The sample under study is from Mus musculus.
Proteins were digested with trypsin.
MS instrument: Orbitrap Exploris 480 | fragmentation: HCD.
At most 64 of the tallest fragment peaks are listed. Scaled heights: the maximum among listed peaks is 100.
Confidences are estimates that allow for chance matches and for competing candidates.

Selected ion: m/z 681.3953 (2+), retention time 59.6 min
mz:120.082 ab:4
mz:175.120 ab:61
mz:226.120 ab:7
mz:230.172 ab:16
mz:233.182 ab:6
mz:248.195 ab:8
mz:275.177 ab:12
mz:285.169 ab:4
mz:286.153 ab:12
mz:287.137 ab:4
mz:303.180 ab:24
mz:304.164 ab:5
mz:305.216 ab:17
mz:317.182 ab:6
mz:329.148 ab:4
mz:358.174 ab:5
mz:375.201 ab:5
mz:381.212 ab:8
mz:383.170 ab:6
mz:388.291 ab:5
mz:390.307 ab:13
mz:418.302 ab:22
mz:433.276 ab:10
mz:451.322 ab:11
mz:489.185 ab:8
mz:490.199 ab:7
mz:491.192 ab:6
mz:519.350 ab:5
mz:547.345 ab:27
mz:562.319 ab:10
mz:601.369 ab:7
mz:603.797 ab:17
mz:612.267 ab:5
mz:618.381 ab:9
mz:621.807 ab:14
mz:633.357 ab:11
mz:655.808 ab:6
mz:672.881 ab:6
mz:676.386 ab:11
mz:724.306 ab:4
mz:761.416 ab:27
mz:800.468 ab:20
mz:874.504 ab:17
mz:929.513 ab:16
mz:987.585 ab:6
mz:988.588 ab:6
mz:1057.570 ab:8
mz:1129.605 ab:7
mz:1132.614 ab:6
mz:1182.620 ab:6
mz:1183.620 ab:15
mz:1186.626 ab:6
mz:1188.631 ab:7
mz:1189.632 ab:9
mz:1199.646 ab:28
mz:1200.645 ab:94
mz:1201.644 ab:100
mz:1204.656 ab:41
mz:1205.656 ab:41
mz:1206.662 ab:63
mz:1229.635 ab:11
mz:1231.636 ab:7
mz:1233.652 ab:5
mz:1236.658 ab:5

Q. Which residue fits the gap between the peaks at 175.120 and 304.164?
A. The gap is 129.044, which matches glutamate (E), residue mass 129.043.

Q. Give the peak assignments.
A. y1 = 175.12; y2-H2O = 286.15; y2-NH3 = 287.14; y2 = 304.16; intact tag = 305.22; int(EAQ) = 329.15; y3-NH3 = 358.17; y3 = 375.20; b1 = 433.28; b2 = 562.32; y5 = 601.37; b3 = 633.36; precursor-NH3^2+ = 672.88; b4 = 761.42; y7 = 800.47; b5 = 874.50; y8 = 929.51; b6 = 987.59; b6 isotope = 988.59

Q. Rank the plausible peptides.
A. {"[+304.2071]-QEAQLLAER": "99%"}